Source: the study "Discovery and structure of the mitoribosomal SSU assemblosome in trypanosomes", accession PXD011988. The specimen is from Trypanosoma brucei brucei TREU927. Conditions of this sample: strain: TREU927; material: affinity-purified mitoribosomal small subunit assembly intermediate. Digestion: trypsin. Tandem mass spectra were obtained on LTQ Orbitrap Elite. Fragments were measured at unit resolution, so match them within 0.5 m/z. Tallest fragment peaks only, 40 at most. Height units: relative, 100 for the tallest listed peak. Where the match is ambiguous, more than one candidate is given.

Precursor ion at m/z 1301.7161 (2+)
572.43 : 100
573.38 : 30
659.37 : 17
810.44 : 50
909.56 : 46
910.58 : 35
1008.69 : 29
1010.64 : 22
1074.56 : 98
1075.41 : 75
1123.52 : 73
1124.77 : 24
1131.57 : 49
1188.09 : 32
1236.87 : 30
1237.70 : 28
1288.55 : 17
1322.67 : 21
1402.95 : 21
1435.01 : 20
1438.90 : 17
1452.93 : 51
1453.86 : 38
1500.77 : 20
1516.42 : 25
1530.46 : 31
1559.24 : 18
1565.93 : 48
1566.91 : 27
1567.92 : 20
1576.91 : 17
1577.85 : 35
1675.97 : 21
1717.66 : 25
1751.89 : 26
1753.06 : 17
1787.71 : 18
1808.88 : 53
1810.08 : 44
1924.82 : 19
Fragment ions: 572.43 (y5), 810.44 (y7 +TH), 909.56 (y8 +V), 1008.69 (y9 +V), 1123.52 (y10 +D), 1236.87 (y11 +L), 1452.93 (y13 +ES), 1565.93 (y14 +I), 1751.89 (y15 +W), 1808.88 (y16 +G), 1074.56 (y19++ +PLE), 1131.57 (y20++ +L), 1188.09 (y21++ +L), 1576.91 (b14-H2O), 1675.97 (b15-H2O), 573.38 (y5 M+1), 1237.70 (y11 M+1), 1453.86 (y13 M+1), 1566.91 (y14 M+1), 1753.06 (y15 M+1)
Candidate: VELLPLEGWIESLDVVTHPLTNK, 0.90
PTMs: none | Formula: C120H192N28O36 | Monoisotopic mass: 2601.4054 Da | Bond coverage: 13 of 22 | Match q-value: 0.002 | From protein: Uncharacterized protein (Tb05.6E7.850, Q57U79) | Order not shown by the fragments: V1-E2, P5-E7, E11-S12, T17-H18, P19-K23